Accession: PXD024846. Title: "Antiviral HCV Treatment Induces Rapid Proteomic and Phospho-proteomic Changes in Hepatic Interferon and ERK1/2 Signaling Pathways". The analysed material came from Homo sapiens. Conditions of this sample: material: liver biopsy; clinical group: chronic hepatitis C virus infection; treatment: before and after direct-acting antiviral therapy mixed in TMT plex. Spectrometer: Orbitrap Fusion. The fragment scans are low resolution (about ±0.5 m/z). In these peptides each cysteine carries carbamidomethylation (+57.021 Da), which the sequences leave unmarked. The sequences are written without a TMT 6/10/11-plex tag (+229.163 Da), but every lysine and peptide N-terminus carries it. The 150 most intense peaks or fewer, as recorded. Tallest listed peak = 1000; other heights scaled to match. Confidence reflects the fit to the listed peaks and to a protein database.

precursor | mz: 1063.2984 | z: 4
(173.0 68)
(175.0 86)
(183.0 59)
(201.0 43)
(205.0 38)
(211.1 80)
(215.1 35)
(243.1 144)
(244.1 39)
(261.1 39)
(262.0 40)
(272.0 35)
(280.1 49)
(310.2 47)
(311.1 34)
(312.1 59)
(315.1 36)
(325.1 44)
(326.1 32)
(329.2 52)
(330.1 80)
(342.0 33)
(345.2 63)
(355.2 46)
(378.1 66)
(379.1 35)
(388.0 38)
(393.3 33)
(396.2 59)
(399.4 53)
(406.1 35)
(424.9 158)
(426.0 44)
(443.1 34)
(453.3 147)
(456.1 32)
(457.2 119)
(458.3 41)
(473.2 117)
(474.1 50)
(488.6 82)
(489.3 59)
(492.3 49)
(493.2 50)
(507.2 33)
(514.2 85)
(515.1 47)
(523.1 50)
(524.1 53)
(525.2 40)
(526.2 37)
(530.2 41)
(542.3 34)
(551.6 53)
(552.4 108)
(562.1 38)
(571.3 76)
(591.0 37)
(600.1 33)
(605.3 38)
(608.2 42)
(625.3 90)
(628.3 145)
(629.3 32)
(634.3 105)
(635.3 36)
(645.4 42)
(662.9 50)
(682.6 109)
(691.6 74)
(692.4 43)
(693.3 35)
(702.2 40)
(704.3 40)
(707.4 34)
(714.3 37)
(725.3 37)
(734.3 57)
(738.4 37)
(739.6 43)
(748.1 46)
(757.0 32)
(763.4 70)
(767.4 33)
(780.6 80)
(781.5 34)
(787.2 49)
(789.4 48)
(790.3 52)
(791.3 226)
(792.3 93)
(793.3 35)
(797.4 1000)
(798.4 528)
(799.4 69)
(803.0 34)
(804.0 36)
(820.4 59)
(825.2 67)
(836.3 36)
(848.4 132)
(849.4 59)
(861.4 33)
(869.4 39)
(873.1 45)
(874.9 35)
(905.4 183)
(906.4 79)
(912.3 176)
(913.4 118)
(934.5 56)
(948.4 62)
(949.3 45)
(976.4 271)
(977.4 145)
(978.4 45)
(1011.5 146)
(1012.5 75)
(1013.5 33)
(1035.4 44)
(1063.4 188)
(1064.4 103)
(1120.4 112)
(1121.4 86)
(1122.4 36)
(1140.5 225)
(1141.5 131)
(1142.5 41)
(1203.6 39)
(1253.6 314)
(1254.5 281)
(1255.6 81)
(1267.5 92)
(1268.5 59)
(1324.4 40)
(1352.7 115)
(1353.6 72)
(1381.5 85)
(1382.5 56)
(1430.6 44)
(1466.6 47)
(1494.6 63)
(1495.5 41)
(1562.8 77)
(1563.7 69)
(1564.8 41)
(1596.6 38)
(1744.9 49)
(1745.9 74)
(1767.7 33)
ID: GGLGGGYGGASGM(+15.99)GGITAVTVNQSLLS(+79.97)PLVLEVDPNIQAVR
Confidence: probable, 85%
Lower-ranked matches: GGLGGGYGGASGM(+15.99)GGITAVTVNQS(+79.97)LLSPLVLEVDPNIQAVR (unlikely, 5%)
Modifications: oxidation on M13 and phosphorylation on S27
Bond coverage: 23 of 40
Source protein: Keratin, type II cytoskeletal 8 (KRT8, P05787)
Position in protein: 48-88
Species: Homo sapiens
Measured neutral mass: 4249.164 Da
Stretches of unproven order: G1-L3, S11-G12, T17-S27, P28-L29, P35-I37, A39-V40
Labelled peaks (best match): 175.0 [y1], 345.2 [y3], 424.9 [b8^2+], 453.3 [b9^2+], 457.2 [b3], 458.3 [b3 M+1], 473.2 [y4], 474.1 [y4 M+1], 488.6 [b10^2+], 514.2 [b4], 571.3 [b5], 628.3 [b6], 629.3 [b6 M+1], 634.3 [b13^2+], 791.3 [b7], 792.3 [b7 M+1], 797.4 [y7], 798.4 [y7 M+1], 848.4 [b8], 849.4 [b8 M+1], 905.4 [b9], 906.4 [b9 M+1], 912.3 [y8], 913.4 [y8 M+1], 976.4 [b10], 977.4 [b10 M+1], 1011.5 [y9], 1012.5 [y9 M+1], 1120.4 [b12], 1121.4 [b12 M+1], 1140.5 [y10], 1141.5 [y10 M+1], 1253.6 [y11], 1254.5 [y11 M+1], 1267.5 [b13], 1268.5 [b13 M+1], 1324.4 [b14], 1352.7 [y12], 1353.6 [y12 M+1], 1381.5 [b15], 1382.5 [b15 M+1], 1494.6 [b16], 1495.5 [b16 M+1], 1562.8 [y14], 1563.7 [y14 M+1], 1744.9 [y16-H3PO4]